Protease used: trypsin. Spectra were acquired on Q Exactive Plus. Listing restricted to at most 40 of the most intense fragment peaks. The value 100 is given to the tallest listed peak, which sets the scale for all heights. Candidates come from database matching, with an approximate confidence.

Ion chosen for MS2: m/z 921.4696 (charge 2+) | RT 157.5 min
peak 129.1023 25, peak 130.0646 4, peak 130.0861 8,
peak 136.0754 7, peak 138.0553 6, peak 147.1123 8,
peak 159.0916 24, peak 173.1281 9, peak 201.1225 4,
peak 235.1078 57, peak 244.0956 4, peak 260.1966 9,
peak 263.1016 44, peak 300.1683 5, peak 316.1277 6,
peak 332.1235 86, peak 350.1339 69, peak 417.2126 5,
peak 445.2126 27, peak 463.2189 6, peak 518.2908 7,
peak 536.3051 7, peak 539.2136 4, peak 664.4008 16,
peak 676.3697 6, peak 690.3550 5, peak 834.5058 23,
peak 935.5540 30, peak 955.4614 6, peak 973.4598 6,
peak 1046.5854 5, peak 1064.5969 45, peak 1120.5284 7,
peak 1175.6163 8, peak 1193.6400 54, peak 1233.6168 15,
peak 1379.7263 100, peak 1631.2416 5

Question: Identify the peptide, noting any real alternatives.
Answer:
  DFSIWEETGLKEFLK - very high

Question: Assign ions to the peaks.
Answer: 129.1023 -> y1-H2O+; 130.0861 -> y1-NH3+; 147.1123 -> y1+; 159.0916 -> immonium W; 173.1281 -> SI-CO internal; 201.1225 -> SI internal; 235.1078 -> a2+; 260.1966 -> y2+; 263.1016 -> b2+; 300.1683 -> IW internal; 316.1277 -> WE internal; 332.1235 -> b3-H2O+; 350.1339 -> b3+; 463.2189 -> b4+; 518.2908 -> y4-H2O+; 536.3051 -> y4+; 664.4008 -> y5+; 834.5058 -> y7+; 935.5540 -> y8+; 1046.5854 -> y9-H2O+; 1064.5969 -> y9+; 1193.6400 -> y10+; 1379.7263 -> y11+

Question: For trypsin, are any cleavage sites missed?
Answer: missed=1; after K11.

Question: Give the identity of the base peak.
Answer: m/z 1379.7263: y11+, the last 11 residues (WEETGLKEFLK), charge 1+.